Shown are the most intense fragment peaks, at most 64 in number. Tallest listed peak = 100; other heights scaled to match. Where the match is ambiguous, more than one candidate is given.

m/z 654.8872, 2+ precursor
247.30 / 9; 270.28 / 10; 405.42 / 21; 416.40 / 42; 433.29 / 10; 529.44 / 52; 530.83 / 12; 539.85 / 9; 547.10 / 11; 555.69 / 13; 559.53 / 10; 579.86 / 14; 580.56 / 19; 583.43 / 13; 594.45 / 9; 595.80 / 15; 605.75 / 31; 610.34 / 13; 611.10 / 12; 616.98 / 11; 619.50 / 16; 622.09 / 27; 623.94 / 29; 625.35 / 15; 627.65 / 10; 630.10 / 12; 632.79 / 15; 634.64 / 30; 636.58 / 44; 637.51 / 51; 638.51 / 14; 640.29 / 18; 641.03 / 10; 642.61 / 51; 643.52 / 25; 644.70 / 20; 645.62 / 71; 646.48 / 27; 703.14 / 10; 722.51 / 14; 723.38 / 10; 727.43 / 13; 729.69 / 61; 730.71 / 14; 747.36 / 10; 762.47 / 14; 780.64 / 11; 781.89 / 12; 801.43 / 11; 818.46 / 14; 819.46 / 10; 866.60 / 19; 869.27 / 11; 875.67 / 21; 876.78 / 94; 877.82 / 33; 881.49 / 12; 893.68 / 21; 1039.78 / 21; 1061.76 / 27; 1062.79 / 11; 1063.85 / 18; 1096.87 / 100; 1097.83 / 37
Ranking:
- VLGYFSIIGLAR: almost certain
Chemical formula: C63H101N15O15
Monoisotopic mass: 1307.7602 Da
Precursor mass error: -0.2 ppm
Backbone bonds with an ion: 9 of 11
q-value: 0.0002
Species: Selaginella moellendorffii
Order not fixed by the main ion series: G9-L10, A11-R12
Explained peaks:
270.28 → b3
405.42 → a4
416.40 → y4
433.29 → b4
529.44 → y5
580.56 → b5
605.75 → y11 2+
642.61 → y6
643.52 → y6 13C
645.62 → parent-H2O 2+
729.69 → y7
730.71 → y7 13C
780.64 → b7
875.67 → b8-H2O
876.78 → y8
877.82 → y8 13C
893.68 → b8
1039.78 → y9
1063.85 → b10
1096.87 → y10
1097.83 → y10 13C

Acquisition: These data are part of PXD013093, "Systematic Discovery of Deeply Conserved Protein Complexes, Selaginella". Sample: Selaginella moellendorffii. Experimental condition: run type: fraction series; material: green tissue; extract: native protein extract, size exclusion chromatography; fraction: SEC fraction 12. Enzymatic digestion was performed using trypsin. Measured on Orbitrap Fusion Lumos. Fragment masses are of low resolution, good to about 0.5 m/z.